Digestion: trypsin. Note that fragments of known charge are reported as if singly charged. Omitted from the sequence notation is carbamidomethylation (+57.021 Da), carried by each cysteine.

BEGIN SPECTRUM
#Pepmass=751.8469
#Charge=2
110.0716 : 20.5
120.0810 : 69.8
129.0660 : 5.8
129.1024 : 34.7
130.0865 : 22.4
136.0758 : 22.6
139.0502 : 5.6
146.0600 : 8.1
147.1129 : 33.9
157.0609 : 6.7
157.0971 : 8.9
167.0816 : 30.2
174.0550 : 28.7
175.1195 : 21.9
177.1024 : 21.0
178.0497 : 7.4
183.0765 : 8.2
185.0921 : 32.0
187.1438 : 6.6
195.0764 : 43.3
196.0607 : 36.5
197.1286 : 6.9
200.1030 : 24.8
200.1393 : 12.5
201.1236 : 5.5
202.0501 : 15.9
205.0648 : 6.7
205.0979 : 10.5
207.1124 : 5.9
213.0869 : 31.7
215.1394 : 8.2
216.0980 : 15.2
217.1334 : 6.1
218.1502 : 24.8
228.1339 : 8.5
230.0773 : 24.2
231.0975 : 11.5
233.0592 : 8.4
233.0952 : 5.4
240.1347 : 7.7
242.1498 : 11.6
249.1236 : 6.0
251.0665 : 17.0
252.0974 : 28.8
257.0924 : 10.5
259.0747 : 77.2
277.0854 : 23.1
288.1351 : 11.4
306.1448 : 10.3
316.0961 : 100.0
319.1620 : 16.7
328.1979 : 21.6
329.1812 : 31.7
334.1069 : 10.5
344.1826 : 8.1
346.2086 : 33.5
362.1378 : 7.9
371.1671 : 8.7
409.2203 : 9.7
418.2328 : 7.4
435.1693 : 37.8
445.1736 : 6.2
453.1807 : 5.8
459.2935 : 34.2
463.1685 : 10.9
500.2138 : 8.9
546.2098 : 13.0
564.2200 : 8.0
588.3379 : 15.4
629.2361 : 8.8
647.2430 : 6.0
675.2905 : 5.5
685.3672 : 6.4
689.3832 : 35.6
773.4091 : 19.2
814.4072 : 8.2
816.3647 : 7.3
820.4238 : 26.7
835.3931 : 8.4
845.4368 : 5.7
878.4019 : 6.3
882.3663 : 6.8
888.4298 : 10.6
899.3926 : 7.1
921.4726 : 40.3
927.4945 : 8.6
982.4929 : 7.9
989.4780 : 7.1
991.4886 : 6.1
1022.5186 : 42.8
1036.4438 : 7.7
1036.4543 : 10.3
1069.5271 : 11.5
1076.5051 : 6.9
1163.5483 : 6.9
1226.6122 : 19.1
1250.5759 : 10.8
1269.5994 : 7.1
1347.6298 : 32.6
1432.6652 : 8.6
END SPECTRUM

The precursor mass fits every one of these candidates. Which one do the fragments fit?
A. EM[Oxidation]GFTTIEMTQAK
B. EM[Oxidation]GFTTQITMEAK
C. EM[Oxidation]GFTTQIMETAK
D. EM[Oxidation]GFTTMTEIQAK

Result: D, EM[Oxidation]GFTTMTEIQAK. Matched fragment ions of the b and y series: 9 for A, 8 for B, 8 for C and 12 for D.

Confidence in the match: 99%
Matched peaks:
b3-H2O 316.10
b2-H2O 259.07
Imm-F 120.08
y9 1022.52
y8 921.47
y6 689.38
y1-H2O 129.10
y4 459.29
y1 147.11
y3 346.21
b2-CH4SO 213.09
y3-NH3 329.18
y7 820.42
y2 218.15
b2 277.09
y1-NH3 130.09
y3-H2O 328.20
y11 1226.61
y5 588.34
y2-H2O 200.14
int(GFT-H2O) 288.14
b4-H2O 463.17
b3 334.11
int(GFT) 306.14
int(TEI) 344.18
int(MTE) 362.14
int(M[Oxidation]GFT) 453.18
y2-NH3 201.12